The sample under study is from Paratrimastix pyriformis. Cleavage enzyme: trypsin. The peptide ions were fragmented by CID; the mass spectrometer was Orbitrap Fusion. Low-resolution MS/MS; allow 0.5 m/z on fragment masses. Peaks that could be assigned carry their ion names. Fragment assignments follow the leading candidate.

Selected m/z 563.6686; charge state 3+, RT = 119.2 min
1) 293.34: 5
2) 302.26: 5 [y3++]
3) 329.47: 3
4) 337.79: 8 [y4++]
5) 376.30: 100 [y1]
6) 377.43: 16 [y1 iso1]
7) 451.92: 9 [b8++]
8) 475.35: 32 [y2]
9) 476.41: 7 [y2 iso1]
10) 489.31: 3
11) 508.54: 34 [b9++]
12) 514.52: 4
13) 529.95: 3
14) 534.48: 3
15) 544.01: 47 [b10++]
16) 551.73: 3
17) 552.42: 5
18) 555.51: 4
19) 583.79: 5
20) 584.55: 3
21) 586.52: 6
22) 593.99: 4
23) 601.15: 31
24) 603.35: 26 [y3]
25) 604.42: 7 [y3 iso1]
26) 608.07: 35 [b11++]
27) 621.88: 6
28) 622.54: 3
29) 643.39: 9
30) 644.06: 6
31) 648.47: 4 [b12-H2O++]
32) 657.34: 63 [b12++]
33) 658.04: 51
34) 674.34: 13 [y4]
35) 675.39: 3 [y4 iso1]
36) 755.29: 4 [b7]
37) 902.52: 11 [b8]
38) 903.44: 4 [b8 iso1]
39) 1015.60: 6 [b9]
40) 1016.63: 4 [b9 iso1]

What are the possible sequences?
LRDDIAAFIAQVK[TMT6plex]
ID confidence: 99%